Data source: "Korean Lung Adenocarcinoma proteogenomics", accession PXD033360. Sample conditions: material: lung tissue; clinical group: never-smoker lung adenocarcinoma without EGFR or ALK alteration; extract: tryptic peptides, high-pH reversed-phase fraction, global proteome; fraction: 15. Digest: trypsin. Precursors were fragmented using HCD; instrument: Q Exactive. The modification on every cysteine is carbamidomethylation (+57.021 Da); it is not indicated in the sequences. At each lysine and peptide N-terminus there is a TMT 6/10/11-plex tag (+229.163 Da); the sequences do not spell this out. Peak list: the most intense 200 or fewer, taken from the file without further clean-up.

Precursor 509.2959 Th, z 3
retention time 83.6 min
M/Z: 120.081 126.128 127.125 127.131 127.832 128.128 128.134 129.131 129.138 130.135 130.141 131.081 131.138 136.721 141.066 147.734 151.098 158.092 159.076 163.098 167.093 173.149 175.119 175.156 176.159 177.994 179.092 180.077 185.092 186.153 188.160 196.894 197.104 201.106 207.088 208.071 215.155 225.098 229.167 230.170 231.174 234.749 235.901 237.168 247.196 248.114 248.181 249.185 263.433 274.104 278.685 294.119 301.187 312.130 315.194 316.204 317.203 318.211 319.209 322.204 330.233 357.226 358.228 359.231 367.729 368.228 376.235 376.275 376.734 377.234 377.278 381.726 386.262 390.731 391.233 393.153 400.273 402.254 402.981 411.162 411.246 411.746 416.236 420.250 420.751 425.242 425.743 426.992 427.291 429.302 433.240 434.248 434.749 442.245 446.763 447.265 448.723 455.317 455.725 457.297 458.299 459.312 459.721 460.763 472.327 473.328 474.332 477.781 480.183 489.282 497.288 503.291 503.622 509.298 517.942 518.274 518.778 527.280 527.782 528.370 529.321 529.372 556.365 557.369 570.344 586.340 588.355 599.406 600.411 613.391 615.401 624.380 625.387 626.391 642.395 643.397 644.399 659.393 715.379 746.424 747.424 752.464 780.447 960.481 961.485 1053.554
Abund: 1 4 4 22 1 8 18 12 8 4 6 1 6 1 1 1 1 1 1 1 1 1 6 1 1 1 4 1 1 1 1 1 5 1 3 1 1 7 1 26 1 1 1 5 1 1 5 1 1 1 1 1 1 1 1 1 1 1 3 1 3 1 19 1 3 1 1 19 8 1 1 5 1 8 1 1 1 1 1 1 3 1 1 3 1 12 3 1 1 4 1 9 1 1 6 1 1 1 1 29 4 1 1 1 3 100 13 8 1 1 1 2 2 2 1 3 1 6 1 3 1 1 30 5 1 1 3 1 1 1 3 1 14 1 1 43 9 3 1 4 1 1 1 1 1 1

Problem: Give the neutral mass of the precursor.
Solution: The value is 1524.866 Da, the product of (m/z − 1.00728) and 3.

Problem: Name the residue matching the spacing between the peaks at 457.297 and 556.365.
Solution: The spacing of 99.068 matches valine (V), whose residue mass is 99.068.

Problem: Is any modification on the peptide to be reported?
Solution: No, none to report.

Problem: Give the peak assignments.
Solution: 126.128 tag reporter | 127.125 tag reporter | 127.131 tag reporter | 128.128 tag reporter | 128.134 tag reporter | 129.131 tag reporter | 129.138 tag reporter | 130.135 tag reporter | 130.141 tag reporter | 131.081 int SA-CO | 131.138 tag reporter | 141.066 int SA-H2O | 159.076 int SA | 197.104 int SH-CO | 207.088 int SH-H2O | 225.098 int SH | 230.170 tag ion | 231.174 tag ion+i | 237.168 y2²⁺ | 274.104 int SAD | 294.119 int SHS-H2O | 312.130 int SHS | 330.233 a1 | 358.228 b1 | 359.231 b1+i | 376.275 y1 | 377.278 y1+i | 381.726 b5-H2O²⁺ | 390.731 b5²⁺ | 391.233 b5²⁺+i | 411.162 int HSAD | 425.242 b6-H2O²⁺ | 425.743 b6-H2O²⁺+i | 429.302 a2 | 433.240 y6-H2O²⁺ | 434.248 b6²⁺ | 434.749 b6²⁺+i | 442.245 y6²⁺ | 455.317 y2-H2O | 457.297 b2 | 458.299 b2+i | 460.763 b7-H2O²⁺ | 473.328 y2 | 474.332 y2+i | 503.291 parent-H2O³⁺ | 503.622 parent-H2O³⁺+i | 509.298 parent³⁺ | 518.274 b8-H2O²⁺ | 518.778 b8-H2O²⁺+i | 527.280 b8²⁺ | 527.782 b8²⁺+i | 528.370 a3 | 529.372 a3+i | 556.365 b3 | 557.369 b3+i | 570.344 y3-H2O | 588.355 y3 | 615.401 a4 | 625.387 b4-H2O | 626.391 b4-H2O+i | 643.397 b4 | 644.399 b4+i | 659.393 y4 | 746.424 y5 | 747.424 y5+i | 1053.554 b8

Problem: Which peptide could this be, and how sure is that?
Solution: QVVSHSADPK
Confidence: 0.99
Next best: none